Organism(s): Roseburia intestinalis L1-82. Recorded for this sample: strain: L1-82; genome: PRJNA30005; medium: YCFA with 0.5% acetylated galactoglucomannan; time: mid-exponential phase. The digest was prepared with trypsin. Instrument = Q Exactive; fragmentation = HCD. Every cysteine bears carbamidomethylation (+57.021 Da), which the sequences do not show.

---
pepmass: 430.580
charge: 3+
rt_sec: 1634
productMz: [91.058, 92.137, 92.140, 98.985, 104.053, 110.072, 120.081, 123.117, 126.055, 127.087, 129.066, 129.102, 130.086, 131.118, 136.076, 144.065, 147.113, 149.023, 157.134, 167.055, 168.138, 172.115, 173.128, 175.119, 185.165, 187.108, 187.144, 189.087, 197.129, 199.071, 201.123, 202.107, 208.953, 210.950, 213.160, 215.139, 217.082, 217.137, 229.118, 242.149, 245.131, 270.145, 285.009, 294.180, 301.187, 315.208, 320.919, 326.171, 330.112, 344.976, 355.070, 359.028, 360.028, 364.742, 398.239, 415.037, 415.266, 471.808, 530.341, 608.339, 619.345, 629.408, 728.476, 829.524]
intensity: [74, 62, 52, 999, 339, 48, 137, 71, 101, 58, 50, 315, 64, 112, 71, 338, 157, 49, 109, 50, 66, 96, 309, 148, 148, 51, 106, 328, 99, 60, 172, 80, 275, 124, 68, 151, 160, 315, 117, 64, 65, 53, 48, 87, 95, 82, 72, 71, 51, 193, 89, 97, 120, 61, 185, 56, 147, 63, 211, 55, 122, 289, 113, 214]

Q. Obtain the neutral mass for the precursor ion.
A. M = (m/z − 1.00728) × 3 = 1288.718 Da.

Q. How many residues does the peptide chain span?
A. A total of 11 residues.

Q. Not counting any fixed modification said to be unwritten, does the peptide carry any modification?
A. None to report.

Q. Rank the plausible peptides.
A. DTMITVVNLKR (99%)

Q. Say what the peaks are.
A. imm M = 104.053 | y1+ = 175.119 | a2+ = 189.087 | b2-H2O+ = 199.071 | b2+ = 217.082 | y5++ = 315.208 | b3-H2O+ = 330.112 | y6++ = 364.742 | y7++ = 415.266 | y8++ = 471.808 | y4+ = 530.341 | y5+ = 629.408 | y6+ = 728.476 | y7+ = 829.524

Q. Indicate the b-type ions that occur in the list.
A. b2.

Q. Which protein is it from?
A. Stage 0 sporulation protein A homolog (cheV, C7G6V9), residues 60 to 70.

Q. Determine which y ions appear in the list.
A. y1, y4, y5, y6, y7 and y8.